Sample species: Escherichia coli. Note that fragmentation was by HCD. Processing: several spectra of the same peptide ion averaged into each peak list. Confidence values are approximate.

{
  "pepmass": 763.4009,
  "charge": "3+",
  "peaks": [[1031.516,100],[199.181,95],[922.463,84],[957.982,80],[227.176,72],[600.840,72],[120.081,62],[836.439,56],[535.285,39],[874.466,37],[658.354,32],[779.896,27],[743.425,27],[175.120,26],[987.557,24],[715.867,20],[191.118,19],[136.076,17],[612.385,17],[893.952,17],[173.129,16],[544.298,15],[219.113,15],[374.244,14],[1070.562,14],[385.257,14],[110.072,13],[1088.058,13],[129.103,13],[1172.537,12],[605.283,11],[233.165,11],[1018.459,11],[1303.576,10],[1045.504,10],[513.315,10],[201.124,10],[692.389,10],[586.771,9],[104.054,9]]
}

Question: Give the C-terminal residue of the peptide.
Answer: R = arginine.

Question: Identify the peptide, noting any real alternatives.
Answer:
1) ILFAGDLQDDLPARLDTATSR - 99%

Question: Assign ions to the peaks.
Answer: 120.081: immonium F; 175.120: y1; 191.118: internal FA-CO; 199.181: a2; 219.113: internal FA; 227.176: b2; 374.244: b3; 535.285: y5; 544.298: y10^2+; 600.840: y11^2+; 658.354: y12^2+; 715.867: y13^2+; 779.896: y14^2+; 836.439: y15^2+; 893.952: y16^2+; 922.463: y17^2+; 957.982: y18^2+; 1031.516: y19^2+; 1070.562: y10-NH3; 1088.058: y20^2+

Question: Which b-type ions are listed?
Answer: b2 and b3.